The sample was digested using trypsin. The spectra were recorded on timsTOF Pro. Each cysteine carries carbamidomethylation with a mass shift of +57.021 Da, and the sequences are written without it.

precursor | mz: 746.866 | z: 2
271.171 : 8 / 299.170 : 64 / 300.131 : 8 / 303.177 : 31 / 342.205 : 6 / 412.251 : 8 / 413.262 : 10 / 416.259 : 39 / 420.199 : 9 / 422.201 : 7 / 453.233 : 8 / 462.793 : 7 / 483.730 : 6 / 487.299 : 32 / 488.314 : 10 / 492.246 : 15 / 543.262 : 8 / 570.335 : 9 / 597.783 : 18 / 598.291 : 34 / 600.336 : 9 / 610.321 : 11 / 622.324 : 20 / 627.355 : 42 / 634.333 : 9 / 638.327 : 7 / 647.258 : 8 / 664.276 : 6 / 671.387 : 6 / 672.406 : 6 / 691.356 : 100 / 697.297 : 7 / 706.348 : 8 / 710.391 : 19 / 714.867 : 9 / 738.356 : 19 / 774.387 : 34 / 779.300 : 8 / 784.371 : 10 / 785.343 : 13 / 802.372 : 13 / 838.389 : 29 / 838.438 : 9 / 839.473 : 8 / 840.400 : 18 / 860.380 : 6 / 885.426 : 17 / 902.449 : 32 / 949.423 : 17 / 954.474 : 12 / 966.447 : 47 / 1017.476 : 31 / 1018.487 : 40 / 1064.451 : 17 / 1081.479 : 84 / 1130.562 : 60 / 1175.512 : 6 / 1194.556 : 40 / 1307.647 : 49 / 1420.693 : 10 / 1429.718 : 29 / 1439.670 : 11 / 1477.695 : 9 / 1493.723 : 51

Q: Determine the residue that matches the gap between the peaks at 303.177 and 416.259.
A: Taking the difference yields 113.082, in agreement with leucine or isoleucine (L/I), residue mass 113.084.

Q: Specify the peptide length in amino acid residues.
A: 14 residues.

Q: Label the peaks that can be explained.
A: y3 +AGR (303.177) | y4 +L (416.259) | y5 +A (487.299) | y6 +M(ox) (634.333) | y7 +G (691.356) | y8 +M(ox) (838.389) | y9 +Q (966.447) | y9^2 (483.730) | y10 +D (1081.479) | y11 +L (1194.556) | y11^2 (597.783) | y12 +I (1307.647) | b3 +GQI (299.170) | b4 +L (412.251) | b7 +DQM(ox) (802.372) | y6-64 (570.335) | y7-64 (627.355) | y8-64 (774.387) | y9-64 (902.449) | y9-17 (949.423) | y10-64 (1017.476) | y10-17 (1064.451) | y11-64 (1130.562) | b7-18 (784.371) | b7-17 (785.343) | a3 (271.171) | precursor-64^2 (714.867) | precursor-17^2 (738.356)

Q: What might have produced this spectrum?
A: GQILDQM(ox)GM(ox)ALAGR
Estimated probability: 99%

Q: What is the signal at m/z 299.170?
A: m/z 299.170 is due to b3, that is, the first 3 residues (GQI), charge 1+.

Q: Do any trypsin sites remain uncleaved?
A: No missed cleavages.

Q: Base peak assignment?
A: Identity of m/z 691.356: y7 - the last 7 residues (GMALAGR), charge 1+.